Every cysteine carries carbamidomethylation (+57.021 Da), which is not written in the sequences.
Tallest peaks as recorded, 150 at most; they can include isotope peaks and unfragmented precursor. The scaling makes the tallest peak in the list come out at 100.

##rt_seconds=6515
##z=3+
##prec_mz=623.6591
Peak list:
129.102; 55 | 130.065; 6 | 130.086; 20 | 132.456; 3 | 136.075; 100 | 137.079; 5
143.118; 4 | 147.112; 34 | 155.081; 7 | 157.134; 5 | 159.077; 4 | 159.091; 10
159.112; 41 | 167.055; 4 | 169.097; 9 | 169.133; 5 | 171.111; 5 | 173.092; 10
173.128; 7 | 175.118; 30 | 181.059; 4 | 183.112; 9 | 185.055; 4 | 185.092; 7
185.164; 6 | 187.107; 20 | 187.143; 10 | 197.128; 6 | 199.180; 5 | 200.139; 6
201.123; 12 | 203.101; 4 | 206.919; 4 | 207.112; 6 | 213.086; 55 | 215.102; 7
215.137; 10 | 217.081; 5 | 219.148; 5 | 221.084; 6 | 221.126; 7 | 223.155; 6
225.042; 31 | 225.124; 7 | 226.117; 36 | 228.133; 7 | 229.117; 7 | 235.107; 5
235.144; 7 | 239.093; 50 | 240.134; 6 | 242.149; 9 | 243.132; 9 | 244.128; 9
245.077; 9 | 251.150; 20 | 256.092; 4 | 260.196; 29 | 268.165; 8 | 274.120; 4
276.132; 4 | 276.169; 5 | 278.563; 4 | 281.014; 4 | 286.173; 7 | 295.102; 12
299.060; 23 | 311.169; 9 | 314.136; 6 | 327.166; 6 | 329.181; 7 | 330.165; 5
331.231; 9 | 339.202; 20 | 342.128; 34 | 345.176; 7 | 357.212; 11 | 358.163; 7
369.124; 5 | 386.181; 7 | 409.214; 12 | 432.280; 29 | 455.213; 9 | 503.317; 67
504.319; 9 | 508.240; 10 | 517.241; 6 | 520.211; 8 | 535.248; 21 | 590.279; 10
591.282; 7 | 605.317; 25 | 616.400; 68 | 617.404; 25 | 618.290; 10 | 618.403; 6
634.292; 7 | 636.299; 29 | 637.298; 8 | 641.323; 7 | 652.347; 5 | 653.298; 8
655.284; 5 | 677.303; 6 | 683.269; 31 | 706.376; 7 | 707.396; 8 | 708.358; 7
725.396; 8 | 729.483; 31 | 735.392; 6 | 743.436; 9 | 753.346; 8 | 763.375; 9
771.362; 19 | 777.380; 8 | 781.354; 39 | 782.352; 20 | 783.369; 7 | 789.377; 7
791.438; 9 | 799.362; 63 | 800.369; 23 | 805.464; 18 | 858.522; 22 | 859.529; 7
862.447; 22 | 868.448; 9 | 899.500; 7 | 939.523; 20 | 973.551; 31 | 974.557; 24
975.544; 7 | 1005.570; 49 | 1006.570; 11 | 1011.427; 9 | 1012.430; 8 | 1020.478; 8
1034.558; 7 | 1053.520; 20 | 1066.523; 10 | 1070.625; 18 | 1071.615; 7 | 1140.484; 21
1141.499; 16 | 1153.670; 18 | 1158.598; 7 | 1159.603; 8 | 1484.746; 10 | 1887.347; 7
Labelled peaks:
ion	m/z
y1-H2O	129.10
y1-NH3	130.09
Y immonium	136.08
Y immonium M+1	137.08
y1	147.11
int(ATA-H2O)	226.12
int(ATA)	244.13
y2	260.20
int(LAT-H2O)	268.17
b3-H2O	274.12
int(LAT)	286.17
int(KDT-H2O)	327.17
y3	331.23
int(PDE)	342.13
int(KDT)	345.18
int(LATA)	357.21
y4	432.28
int(PDEL)	455.21
y5	503.32
y5 M+1	504.32
int(KDTY)	508.24
b5-H2O	517.24
b5	535.25
y6	616.40
y6 M+1	617.40
b6-H2O	618.29
y6 M+2	618.40
b6	636.30
b6 M+1	637.30
y7	729.48
a7	771.36
b7-H2O	781.35
b7-H2O M+1	782.35
b7	799.36
b7 M+1	800.37
y8	858.52
y8 M+1	859.53
y9	973.55
y9 M+1	974.56
b9	1011.43
b9 M+1	1012.43
b10	1140.48
Match: GSFKDTYPDELLATALK [very high]
Error: -0.7 ppm
Matched intensity: 46%
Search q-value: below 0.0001
Neutral mass: 1867.955 Da
Stretches of unproven order: G1-D5

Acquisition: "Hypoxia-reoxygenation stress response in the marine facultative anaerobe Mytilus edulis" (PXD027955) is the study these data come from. The biological source of the sample is Mytilus edulis. Sample conditions: material: digestive gland mitochondria; extract: phosphoprotein enrichment; treatment: normoxic control. Proteolytic enzyme: trypsin. Mass spectrometer used: Q Exactive.